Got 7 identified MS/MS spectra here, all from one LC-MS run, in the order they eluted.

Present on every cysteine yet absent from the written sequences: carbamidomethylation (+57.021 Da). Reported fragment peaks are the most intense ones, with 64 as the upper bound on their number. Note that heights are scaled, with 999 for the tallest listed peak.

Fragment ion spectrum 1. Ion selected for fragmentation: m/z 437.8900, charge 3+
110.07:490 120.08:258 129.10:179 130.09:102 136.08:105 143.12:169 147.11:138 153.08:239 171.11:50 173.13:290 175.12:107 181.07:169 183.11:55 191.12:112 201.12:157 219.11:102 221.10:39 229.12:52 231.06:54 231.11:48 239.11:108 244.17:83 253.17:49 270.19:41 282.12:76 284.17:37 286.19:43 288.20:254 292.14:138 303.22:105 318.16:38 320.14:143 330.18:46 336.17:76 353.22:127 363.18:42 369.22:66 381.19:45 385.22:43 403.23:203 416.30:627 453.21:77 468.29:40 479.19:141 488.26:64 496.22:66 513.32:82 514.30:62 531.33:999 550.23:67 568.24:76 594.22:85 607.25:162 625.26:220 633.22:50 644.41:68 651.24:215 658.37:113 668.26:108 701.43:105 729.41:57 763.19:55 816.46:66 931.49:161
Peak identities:
mz,ion
147.11,y1
303.22,y2
416.30,y3
531.33,y4
644.41,y5
701.43,y6
816.46,y7
931.49,y8
181.07,b1
282.12,b2
381.19,b3
496.22,b4
668.26,b6
129.10,y1-H2O
130.09,y1-NH3
286.19,y2-NH3
513.32,y4-H2O
514.30,y4-NH3
363.18,b3-H2O
153.08,a1
143.12,internal-GL-CO
171.11,internal-GL
173.13,internal-TV-CO
183.11,internal-TV-H2O
201.12,internal-TV
229.12,internal-LD
231.06,internal-DD
270.19,internal-IR
385.22,internal-DIR
110.07,H immonium
Match: (carb)-HTVDDGLDIRK, very likely, 90%
Chemical formula: C54H90N18O20; Matched intensity: 58%; Cleavages seen: 10 of 10; Residues the ladder does not order: none

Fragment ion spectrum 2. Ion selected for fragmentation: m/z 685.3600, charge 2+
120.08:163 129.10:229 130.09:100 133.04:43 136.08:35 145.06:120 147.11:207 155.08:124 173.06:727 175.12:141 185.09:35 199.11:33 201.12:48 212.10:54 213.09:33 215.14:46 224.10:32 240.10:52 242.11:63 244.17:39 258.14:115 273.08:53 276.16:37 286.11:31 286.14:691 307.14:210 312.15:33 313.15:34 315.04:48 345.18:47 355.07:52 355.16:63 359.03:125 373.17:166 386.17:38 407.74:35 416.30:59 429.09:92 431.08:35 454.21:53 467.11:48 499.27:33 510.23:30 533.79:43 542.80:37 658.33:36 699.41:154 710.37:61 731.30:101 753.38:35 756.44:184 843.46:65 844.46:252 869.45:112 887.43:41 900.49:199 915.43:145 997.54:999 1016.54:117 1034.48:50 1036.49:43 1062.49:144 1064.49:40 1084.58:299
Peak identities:
mz,ion
147.11,y1
416.30,y3
699.41,y6
756.44,y7
843.46,y8
900.49,y9
997.54,y10
499.27,y10^2
1084.58,y11
542.80,y11^2
173.06,b1
286.14,b2
373.17,b3
129.10,y1-H2O
130.09,y1-NH3
533.79,y11-H2O^2
355.16,b3-H2O
145.06,a1
258.14,a2
345.18,a3
155.08,internal-PG
185.09,internal-SP
201.12,internal-IS
212.10,internal-GPG
224.10,internal-SPG-H2O
242.11,internal-SPG
Match: (carb)-EISPGSGPGEIRK, near certain, 99%
Chemical formula: C57H96N18O21; Matched intensity: 64%; Cleavages seen: 9 of 12; Residues the ladder does not order: P8-E10, I11-R12

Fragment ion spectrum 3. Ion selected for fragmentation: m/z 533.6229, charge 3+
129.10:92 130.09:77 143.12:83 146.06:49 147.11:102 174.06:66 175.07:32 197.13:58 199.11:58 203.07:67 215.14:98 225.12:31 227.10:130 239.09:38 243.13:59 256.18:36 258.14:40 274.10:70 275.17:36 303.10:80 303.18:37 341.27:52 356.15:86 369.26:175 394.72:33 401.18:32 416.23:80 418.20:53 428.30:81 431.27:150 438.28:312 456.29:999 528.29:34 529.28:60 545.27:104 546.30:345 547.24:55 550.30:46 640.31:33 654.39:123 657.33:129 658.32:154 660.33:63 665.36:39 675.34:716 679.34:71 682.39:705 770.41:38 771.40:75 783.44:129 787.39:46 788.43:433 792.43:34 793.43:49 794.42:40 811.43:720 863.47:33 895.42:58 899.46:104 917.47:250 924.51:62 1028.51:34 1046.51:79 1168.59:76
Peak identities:
mz,ion
147.11,y1
275.17,y2
431.27,y3
546.30,y4
675.34,y5
788.43,y6
394.72,y6^2
917.47,y7
1046.51,y8
256.18,b2
369.26,b3
456.29,b4
682.39,b6
811.43,b7
924.51,b8
1168.59,b10
129.10,y1-H2O
130.09,y1-NH3
258.14,y2-NH3
528.29,y4-H2O
657.33,y5-H2O
770.41,y6-H2O
771.40,y6-NH3
899.46,y7-H2O
1028.51,y8-H2O
438.28,b4-H2O
665.36,b6-NH3
793.43,b7-H2O
341.27,a3
428.30,a4
654.39,a6
783.44,a7
199.11,internal-PE-CO
215.14,internal-EL-CO
225.12,internal-EL-H2O
227.10,internal-PE
243.13,internal-EL
356.15,internal-PEE
401.18,internal-EDR
Match: RVLSPEELEDRQK, near certain, 99%
Chemical formula: C67H115N21O24; Matched intensity: 82%; Cleavages seen: 11 of 12; Residues the ladder does not order: R1-V2

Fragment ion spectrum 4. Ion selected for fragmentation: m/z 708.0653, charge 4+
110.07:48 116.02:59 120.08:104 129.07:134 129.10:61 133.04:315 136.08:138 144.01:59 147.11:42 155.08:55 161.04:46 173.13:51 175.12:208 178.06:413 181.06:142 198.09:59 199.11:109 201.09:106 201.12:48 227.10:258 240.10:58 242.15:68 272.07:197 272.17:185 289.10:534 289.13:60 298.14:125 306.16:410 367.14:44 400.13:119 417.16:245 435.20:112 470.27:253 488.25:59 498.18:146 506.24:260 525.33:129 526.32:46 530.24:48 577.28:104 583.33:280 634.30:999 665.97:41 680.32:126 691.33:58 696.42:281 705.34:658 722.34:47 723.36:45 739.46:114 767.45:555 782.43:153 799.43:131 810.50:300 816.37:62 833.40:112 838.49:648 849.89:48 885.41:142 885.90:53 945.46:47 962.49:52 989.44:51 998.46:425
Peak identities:
mz,ion
175.12,y1
306.16,y2
435.20,y3
506.24,y4
577.28,y5
634.30,y6
705.34,y7
833.40,y8
289.10,b2
417.16,b3
530.24,b4
289.13,y2-NH3
816.37,y8-NH3
272.07,b2-NH3
400.13,b3-NH3
133.04,a1
129.07,internal-AG
201.09,internal-AE
242.15,internal-QL
136.08,Y immonium
Match: CQQLQQEYSRKEEECQAGAAEMR, near certain, 99%
Chemical formula: C112H181N37O43S3; Matched intensity: 44%; Cleavages seen: 11 of 22; Residues the ladder does not order: C1-Q2, Q5-C15

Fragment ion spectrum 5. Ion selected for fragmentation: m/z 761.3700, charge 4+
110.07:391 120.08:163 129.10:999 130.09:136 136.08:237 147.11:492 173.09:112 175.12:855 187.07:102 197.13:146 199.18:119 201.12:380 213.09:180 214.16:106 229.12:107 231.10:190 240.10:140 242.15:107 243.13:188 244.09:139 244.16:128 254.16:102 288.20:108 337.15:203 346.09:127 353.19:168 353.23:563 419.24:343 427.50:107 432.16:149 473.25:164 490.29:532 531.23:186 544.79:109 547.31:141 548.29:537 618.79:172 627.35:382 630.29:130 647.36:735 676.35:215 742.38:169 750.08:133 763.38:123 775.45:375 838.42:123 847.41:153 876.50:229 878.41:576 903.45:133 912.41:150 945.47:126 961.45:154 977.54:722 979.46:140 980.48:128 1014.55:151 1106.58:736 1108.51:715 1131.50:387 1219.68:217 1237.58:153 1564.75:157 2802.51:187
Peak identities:
mz,ion
175.12,y1
288.20,y2
419.24,y3
548.29,y4
647.36,y5
775.45,y6
876.50,y7
977.54,y8
1106.58,y9
1219.68,y10
1564.75,y13
903.45,y15^2
254.16,b2
353.23,b3
490.29,b4
547.31,b5
676.35,b6
763.38,b7
878.41,b8
979.46,b9
1108.51,b10
618.79,b11^2
544.79,y9-H2O^2
961.45,b9-H2O
187.07,internal-GE
197.13,internal-PV
201.12,internal-DI-CO
213.09,internal-TE-H2O
214.16,internal-QL-CO
229.12,internal-DI
231.10,internal-TE
242.15,internal-QL
243.13,internal-IE
244.09,internal-QD
346.09,internal-DDD
110.07,H immonium
Match: RPVHGESDTEQLQDDDIETTKVEMLR at M+1, very likely, 90%
Chemical formula: C125H205N37O49S; Matched intensity: 65%; Cleavages seen: 21 of 25; Residues the ladder does not order: R1-P2, L12-Q13

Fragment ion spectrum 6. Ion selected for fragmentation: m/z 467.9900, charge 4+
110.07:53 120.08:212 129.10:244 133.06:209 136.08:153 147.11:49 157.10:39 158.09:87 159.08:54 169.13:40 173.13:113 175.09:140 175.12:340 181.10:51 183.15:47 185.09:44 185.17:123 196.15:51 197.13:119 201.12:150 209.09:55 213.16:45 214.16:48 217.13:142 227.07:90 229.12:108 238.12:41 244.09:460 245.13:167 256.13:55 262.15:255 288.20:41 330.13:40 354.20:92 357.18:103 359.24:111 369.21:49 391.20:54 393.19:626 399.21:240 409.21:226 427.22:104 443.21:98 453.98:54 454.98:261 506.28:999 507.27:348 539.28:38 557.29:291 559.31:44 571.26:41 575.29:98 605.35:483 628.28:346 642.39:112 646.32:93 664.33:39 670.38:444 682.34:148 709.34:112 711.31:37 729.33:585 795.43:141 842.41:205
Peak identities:
mz,ion
175.12,y1
262.15,y2
399.21,y3
571.26,y5
628.28,y6
729.33,y7
842.41,y8
557.29,b5
670.38,b6
158.09,y1-NH3
245.13,y2-NH3
711.31,y7-H2O
539.28,b5-H2O
642.39,a6
330.13,internal-VDD
443.21,internal-VDDL
110.07,H immonium
Match: KVVDDLLDQ(deam)ITGGDHSR, very likely, 95%
Chemical formula: C78H129N23O30; Matched intensity: 32%; Cleavages seen: 9 of 16; Residues the ladder does not order: K1-D5, L7-Q9, G13-D14
Likely interfering peptide: EPVTPSALVLMSR [z=3] - y3 393.19, b4 427.22, y4 506.28, y5 605.35, b7 682.34, b8 795.43

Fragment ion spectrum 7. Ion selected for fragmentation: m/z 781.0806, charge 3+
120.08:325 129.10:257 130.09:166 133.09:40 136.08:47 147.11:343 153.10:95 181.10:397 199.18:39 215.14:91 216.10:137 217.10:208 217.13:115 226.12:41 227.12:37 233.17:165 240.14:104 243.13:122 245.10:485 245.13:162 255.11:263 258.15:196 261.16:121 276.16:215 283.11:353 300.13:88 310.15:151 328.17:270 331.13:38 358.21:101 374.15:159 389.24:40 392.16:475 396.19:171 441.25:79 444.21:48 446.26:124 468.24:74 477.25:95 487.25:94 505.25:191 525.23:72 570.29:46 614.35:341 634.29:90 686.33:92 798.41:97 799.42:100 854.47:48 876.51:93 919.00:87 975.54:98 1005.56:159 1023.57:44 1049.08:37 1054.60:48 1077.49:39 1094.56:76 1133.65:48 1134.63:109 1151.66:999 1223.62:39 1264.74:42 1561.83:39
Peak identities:
mz,ion
147.11,y1
276.16,y2
389.24,y3
446.26,y4
614.35,y6
1054.60,y10
1151.66,y11
1264.74,y12
854.47,y16^2
919.00,y17^2
975.54,y18^2
1049.08,y19^2
245.10,b2
392.16,b3
505.25,b4
634.29,b5
1077.49,b9
129.10,y1-H2O
130.09,y1-NH3
258.15,y2-H2O
1133.65,y11-H2O
1134.63,y11-NH3
181.10,b2-CH4SO
328.17,b3-CH4SO
374.15,b3-H2O
441.25,b4-CH4SO
570.29,b5-CH4SO
217.10,a2
477.25,a4
215.14,internal-LE-CO
216.10,internal-TN
217.13,internal-PF-CO
226.12,internal-PAG
233.17,internal-FL-CO
243.13,internal-LE
245.13,internal-PF
261.16,internal-FL
331.13,internal-DTN
358.21,internal-PFL
444.21,internal-LDTN
468.24,internal-PAGLE
120.08,F immonium
Match: M(ox)PFLELDTNLPANRVPAGLEK, near certain, 99%
Chemical formula: C104H169N27O32S; Matched intensity: 76%; Cleavages seen: 12 of 20; Residues the ladder does not order: M1-P2, L6-N9, A12-V15, P16-A17

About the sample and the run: Sample species: Homo sapiens. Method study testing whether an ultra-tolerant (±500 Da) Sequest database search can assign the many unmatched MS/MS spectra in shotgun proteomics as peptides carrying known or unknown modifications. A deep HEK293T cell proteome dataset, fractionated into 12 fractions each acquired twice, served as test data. Sample conditions: strain: HEK293T; material: cells; method: Q Exactive, data-dependent MS/MS. Proteins were digested with trypsin. These are HCD spectra.